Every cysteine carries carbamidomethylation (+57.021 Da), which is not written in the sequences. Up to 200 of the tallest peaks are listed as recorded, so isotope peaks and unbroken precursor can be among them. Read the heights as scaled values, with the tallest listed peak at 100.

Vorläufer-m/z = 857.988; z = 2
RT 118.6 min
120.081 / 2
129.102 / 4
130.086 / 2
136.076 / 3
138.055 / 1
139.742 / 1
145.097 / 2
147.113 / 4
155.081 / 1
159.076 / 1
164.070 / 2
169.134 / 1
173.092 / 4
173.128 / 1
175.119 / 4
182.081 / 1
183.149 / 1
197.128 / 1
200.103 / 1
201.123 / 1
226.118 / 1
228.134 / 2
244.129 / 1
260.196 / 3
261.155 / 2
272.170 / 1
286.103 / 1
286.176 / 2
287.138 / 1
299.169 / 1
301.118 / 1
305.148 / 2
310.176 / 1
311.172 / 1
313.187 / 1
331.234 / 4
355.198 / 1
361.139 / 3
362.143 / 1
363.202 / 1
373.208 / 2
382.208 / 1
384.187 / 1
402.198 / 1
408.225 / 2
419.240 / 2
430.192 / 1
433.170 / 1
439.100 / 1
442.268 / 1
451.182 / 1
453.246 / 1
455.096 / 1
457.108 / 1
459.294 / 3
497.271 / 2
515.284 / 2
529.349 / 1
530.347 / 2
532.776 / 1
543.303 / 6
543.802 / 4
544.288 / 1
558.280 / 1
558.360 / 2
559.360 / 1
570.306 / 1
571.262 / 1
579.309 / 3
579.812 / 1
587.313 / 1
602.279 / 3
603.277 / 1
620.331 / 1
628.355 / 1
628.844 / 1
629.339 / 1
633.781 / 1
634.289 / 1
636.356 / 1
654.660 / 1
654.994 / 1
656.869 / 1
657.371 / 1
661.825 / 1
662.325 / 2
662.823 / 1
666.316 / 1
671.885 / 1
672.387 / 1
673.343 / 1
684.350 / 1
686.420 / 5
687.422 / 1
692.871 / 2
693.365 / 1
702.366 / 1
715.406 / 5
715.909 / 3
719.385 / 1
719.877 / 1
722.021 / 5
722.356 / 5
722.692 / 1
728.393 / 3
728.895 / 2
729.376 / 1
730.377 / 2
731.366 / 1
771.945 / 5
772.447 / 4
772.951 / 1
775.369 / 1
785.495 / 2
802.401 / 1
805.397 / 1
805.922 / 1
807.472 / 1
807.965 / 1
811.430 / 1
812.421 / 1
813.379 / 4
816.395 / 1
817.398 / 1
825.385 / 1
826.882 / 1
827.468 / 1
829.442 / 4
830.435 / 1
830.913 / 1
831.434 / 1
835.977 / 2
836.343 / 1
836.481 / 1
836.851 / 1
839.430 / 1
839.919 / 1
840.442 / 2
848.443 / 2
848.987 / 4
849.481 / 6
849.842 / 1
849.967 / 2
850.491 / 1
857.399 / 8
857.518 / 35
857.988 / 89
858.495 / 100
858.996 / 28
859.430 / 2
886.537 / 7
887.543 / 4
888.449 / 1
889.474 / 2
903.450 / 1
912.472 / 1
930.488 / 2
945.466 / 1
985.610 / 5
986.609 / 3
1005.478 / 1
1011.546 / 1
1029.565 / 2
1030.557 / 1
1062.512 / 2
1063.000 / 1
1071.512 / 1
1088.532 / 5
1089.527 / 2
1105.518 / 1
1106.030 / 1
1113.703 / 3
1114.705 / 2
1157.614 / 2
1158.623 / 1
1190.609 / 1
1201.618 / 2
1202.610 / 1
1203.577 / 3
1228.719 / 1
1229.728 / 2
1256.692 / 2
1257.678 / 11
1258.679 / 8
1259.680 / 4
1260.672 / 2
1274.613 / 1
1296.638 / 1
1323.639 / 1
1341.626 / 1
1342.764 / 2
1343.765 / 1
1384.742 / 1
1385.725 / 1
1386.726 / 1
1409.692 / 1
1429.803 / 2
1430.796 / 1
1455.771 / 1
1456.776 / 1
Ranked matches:
1) TALSNDKVTVQVQALK [99%]
PTMs: none | Intensity explained: 63% | Bonds covered: 15 of 15 | Measured neutral mass: 1713.961 Da | Order not shown by the fragments: none
What each peak is: y1-H2O at 129.102 | y1-NH3 at 130.086 | a2 at 145.097 | y1 at 147.113 | b2-H2O at 155.081 | b2 at 173.092 | int. LS-CO at 173.128 | int. QA at 200.103 | int. LS at 201.123 | int. VQ at 228.134 | int. DK at 244.129 | y2 at 260.196 | b3 at 286.176 | int. VQA at 299.169 | int. QAL at 313.187 | y3 at 331.234 | b4-H2O at 355.198 | b4 at 373.208 | int. LSND at 430.192 | y4-NH3 at 442.268 | y4 at 459.294 | b10^2 at 515.284 | y5 at 558.360 | y5 isotope at 559.360 | b11-H2O^2 at 570.306 | b11^2 at 579.309 | b11^2 isotope at 579.812 | b6 at 602.279 | b6 isotope at 603.277 | b12-NH3^2 at 620.331 | b12^2 at 628.844 | y12^2 at 671.885 | y12^2 isotope at 672.387 | y6 at 686.420 | y6 isotope at 687.422 | b13^2 at 692.871 | y13^2 at 715.406 | y13^2 isotope at 715.909 | b14-H2O^2 at 719.385 | b14-NH3^2 at 719.877 | b14^2 at 728.393 | b14^2 isotope at 728.895 | b7 at 730.377 | y14^2 at 771.945 | y14^2 isotope at 772.447 | y14^2 2nd isotope at 772.951 | y7 at 785.495 | y15^2 at 807.472 | b8-H2O at 811.430 | b8-NH3 at 812.421 | b8 at 829.442 | precursor-H2O^2 at 848.987 | precursor-NH3^2 at 849.481 | precursor^2 at 857.988 | precursor^2 isotope at 858.495 | precursor^2 2nd isotope at 858.996 | y8 at 886.537 | y8 isotope at 887.543 | b9-H2O at 912.472 | b9 at 930.488 | y9 at 985.610 | y9 isotope at 986.609 | b10-H2O at 1011.546 | b10 at 1029.565 | y10 at 1113.703 | y10 isotope at 1114.705 | b11 at 1157.614 | b11 isotope at 1158.623 | y11 at 1228.719 | y11 isotope at 1229.728 | b12 at 1256.692 | y12 at 1342.764 | y12 isotope at 1343.765 | b13 at 1384.742 | y13 at 1429.803 | y13 isotope at 1430.796 | b14 at 1455.771 | b14 isotope at 1456.776

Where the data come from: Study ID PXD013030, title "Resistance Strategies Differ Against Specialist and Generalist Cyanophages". The proteins had been digested by trypsin. Run on Q Exactive, fragmented with HCD.